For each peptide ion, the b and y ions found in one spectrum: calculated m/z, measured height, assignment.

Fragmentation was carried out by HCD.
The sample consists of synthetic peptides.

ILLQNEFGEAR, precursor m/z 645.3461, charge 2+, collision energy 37
(175.119) 24 <y1>
(227.175) 90 <b2>
(246.156) 49 <y2>
(340.259) 6 <b3>
(375.199) 4 <y3>
(432.220) 31 <y4>
(579.289) 62 <y5>
(708.331) 31 <y6>
(822.374) 100 <y7>
(950.433) 67 <y8>
(1063.517) 81 <y9>
(1176.601) 14 <y10>

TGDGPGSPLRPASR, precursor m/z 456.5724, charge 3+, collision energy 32
(159.076) 19 <b2>
(175.119) 8 <y1>
(274.103) 7 <b3>
(331.125) 2 <b4>
(350.217) 1 <y6 2+>
(398.743) 11 <y7 2+>
(430.241) 7 <y4>
(442.259) 7 <y8 2+>
(470.770) 23 <y9 2+>
(519.296) 47 <y10 2+>
(547.807) 100 <y11 2+>
(597.299) 2 <b13 2+>
(605.320) 36 <y12 2+>
(633.831) 34 <y13 2+>

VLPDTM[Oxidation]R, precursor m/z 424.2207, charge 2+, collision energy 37
(175.119) 42 <y1>
(213.160) 38 <b2>
(318.145) 81 <y5 2+>
(322.154) 4 <y2>
(423.202) 73 <y3>
(538.229) 100 <y4>
(635.282) 85 <y5>

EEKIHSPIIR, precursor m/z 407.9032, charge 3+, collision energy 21
(175.119) 4 <y1>
(249.674) 54 <y4 2+>
(259.092) 2 <b2>
(288.203) 6 <y2>
(293.190) 35 <y5 2+>
(319.169) 4 <b5 2+>
(361.719) 5 <y6 2+>
(362.685) 12 <b6 2+>
(401.287) 10 <y3>
(418.261) 6 <y7 2+>
(482.309) 14 <y8 2+>
(498.340) 100 <y4>
(546.830) 4 <y9 2+>
(585.372) 21 <y5>
(637.330) 8 <b5>
(724.362) 6 <b6>

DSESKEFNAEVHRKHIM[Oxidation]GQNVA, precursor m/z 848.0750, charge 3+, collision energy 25
(829.400) 67 <b14 2+>
(933.973) 33 <y16 2+>
(954.472) 33 <b16 2+>
(998.495) 100 <y17 2+>
(1106.058) 33 <y19 2+>

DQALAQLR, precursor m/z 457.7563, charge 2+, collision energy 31
(175.119) 9 <y1>
(244.093) 56 <b2>
(288.203) 8 <y2>
(300.695) 1 <y5 2+>
(315.130) 22 <b3>
(416.262) 13 <y3>
(487.299) 58 <y4>
(600.383) 54 <y5>
(671.420) 100 <y6>

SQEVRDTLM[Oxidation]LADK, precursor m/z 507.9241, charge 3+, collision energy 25
(147.113) 4 <y1>
(216.098) 22 <b2>
(262.140) 3 <y2>
(333.177) 2 <y3>
(345.140) 3 <b3>
(408.696) 2 <b7 2+>
(446.261) 4 <y4>
(465.238) 1 <b8 2+>
(538.756) 2 <b9 2+>
(539.782) 5 <y9 2+>
(589.316) 18 <y10 2+>
(593.296) 8 <y5>
(653.837) 100 <y11 2+>
(706.380) 2 <y6>
(717.867) 5 <y12 2+>
(816.385) 2 <b7>